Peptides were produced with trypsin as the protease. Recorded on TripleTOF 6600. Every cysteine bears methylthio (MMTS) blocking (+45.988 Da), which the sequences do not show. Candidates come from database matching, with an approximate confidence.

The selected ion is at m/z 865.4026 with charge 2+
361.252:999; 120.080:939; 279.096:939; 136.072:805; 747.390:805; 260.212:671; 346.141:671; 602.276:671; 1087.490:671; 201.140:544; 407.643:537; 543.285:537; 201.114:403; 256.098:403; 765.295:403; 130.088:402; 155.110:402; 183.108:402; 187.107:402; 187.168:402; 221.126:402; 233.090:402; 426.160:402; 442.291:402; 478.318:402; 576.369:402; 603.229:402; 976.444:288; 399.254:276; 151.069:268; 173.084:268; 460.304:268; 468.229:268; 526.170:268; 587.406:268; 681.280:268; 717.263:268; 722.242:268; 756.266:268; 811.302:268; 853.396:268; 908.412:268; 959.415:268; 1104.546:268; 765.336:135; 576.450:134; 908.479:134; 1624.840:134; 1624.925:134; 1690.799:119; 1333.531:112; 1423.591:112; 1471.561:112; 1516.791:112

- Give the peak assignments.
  {"361.252": "y3+", "460.304": "y4+", "747.390": "y7+", "976.444": "y9+", "1104.546": "y10+", "602.276": "y11++", "279.096": "b2+", "426.160": "b3+", "130.088": "y1-NH3+", "442.291": "y4-H2O+", "959.415": "y9-NH3+", "1087.490": "y10-NH3+", "136.072": "a1+", "120.080": "F immonium"}

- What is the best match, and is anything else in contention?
  1. YDFTVQNDGDDVTLK (confident)

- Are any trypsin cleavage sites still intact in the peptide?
  Missed sites: 0.

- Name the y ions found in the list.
  y3, y4, y7, y9, y10 and y11.